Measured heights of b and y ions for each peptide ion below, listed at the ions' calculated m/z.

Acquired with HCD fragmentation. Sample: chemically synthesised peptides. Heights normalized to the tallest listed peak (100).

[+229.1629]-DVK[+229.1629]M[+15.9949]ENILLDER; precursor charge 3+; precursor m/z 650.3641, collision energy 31
[175.119, 29] = y1+
[304.162, 100] = y2+
[345.197, 11] = b1+
[401.265, 6] = b3++
[419.188, 2] = y3+
[444.266, 3] = b2+
[474.783, 1] = b4++
[532.273, 2] = y4+
[539.304, 2] = b5++
[596.326, 7] = b6++
[645.357, 5] = y5+
[652.868, 4] = b7++

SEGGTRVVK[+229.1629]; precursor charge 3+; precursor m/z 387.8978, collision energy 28
[217.082, 8] = b2+
[376.276, 4] = y1+
[444.795, 5] = y6++
[473.306, 100] = y7++
[475.344, 2] = y2+
[537.827, 9] = y8++
[574.413, 1] = y3+

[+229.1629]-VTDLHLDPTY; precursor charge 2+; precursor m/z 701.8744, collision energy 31
[182.081, 1] = y1+
[283.129, 12] = y2+
[329.239, 3] = b1+
[380.182, 39] = y3+
[398.232, 37] = b5++
[430.286, 2] = b2+
[454.774, 8] = b6++
[495.209, 9] = y4+
[512.287, 100] = b7++
[545.313, 49] = b3+
[560.814, 6] = b8++
[611.337, 7] = b9++
[658.397, 57] = b4+
[745.352, 2] = y6+
[795.456, 36] = b5+
[858.436, 3] = y7+
[908.540, 16] = b6+
[1023.567, 60] = b7+

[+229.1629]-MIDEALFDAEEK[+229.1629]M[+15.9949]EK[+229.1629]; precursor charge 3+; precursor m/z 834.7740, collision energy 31
[361.211, 67] = b1+
[376.276, 67] = y1+
[474.295, 33] = b2+
[505.318, 44] = y2+
[569.831, 22] = y5++
[589.322, 89] = b3+
[669.871, 100] = y7++
[718.364, 33] = b4+
[789.401, 33] = b5+
[800.918, 11] = y9++
[902.485, 33] = b6+
[925.984, 33] = b12++
[957.500, 22] = y12++
[1015.014, 11] = y13++
[1071.556, 11] = y14++
[1164.581, 44] = b8+

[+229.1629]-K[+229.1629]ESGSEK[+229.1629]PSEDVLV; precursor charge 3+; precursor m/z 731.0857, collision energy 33
[118.086, 9] = y1+
[231.170, 64] = y2+
[294.218, 9] = b1++
[358.739, 27] = b2++
[402.255, 9] = b3++
[538.803, 27] = b6++
[717.432, 64] = b7++
[931.509, 100] = b11++
[981.043, 55] = b12++
[1037.585, 9] = b13++

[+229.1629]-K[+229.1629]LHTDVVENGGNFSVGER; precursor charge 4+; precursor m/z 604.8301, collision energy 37
[175.119, 14] = y1+
[304.162, 2] = y2+
[347.680, 1] = y6++
[350.760, 2] = b2++
[351.887, 27] = b5+++
[361.183, 24] = y3+
[384.910, 9] = b6+++
[417.932, 2] = b7+++
[419.289, 8] = b3++
[460.251, 21] = y4+
[460.947, 3] = b8+++
[469.813, 4] = b4++
[498.961, 1] = b9+++
[517.968, 4] = b10+++
[527.326, 100] = b5++
[547.283, 42] = y5+
[576.861, 52] = b6++
[587.428, 2] = b1+
[624.012, 2] = b13+++
[626.395, 30] = b7++
[690.916, 18] = b8++
[694.352, 14] = y6+
[747.938, 6] = b9++
[776.448, 3] = b10++
[804.959, 5] = b11++
[808.395, 5] = y7+
[861.981, 4] = b12++
[865.416, 3] = y8+
[922.438, 4] = y9+
[1036.481, 2] = y10+

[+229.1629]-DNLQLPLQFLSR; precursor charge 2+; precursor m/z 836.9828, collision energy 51
[175.119, 42] = y1+
[262.151, 11] = y2+
[345.197, 80] = b1+
[375.235, 7] = y3+
[459.240, 100] = b2+
[522.303, 5] = y4+
[572.324, 56] = b3+
[650.362, 2] = y5+
[700.383, 69] = b4+
[763.446, 1] = y6+
[813.467, 17] = b5+
[860.499, 5] = y7+
[910.520, 1] = b6+
[973.583, 2] = y8+